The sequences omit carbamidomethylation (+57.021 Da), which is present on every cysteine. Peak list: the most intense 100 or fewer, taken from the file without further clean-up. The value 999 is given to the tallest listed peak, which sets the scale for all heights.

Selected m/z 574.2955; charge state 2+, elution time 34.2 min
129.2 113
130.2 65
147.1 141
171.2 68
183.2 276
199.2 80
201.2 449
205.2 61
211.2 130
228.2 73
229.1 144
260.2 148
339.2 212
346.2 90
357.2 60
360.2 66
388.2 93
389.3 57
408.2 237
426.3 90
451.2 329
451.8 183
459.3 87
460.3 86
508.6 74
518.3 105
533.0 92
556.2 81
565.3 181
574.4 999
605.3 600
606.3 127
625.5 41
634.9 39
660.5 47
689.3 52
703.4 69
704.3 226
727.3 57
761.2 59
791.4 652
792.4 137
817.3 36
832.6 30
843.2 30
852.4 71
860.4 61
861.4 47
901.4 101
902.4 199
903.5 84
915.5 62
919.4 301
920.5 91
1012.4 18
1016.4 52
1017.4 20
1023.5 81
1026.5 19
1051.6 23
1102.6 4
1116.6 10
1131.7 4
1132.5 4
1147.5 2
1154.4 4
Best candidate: EVQSVSEEIK
Probability: 99%
Elemental formula: C48H82N12O20
Theoretical neutral mass: 1146.5768 Da
Precursor mass error: -0.3 ppm
Cleavages seen: 7 of 9
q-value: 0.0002
From protein: Cytoskeleton-associated protein 4 (ckap4, Q6NW47)
Position in protein: 259-268
Protein's organism: Danio rerio
Observed mass: 1146.576 Da
Residues the ladder does not order: E1-V2
Explained peaks:
  129.2 y1-H2O+
  147.1 y1+
  201.2 a2+
  211.2 b2-H2O+
  229.1 b2+
  260.2 y2+
  339.2 b3-H2O+
  357.2 b3+
  426.3 b4-H2O+
  451.2 y8-H2O++
  518.3 y4+
  565.3 p-H2O++
  605.3 y5+
  606.3 y5+ isotope
  704.3 y6+
  791.4 y7+
  792.4 y7+ isotope
  901.4 y8-H2O+
  902.4 y8-NH3+
  903.5 y8-NH3+ isotope
  919.4 y8+
  920.5 y8+ isotope

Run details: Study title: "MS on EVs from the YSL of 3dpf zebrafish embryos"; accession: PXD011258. Species sampled: Danio rerio. Recorded for this sample: material: extracellular vesicles. Protease used: trypsin. Fragmentation was carried out by HCD, with LTQ Orbitrap as the instrument. Fragments were measured at unit resolution, so match them within 0.5 m/z.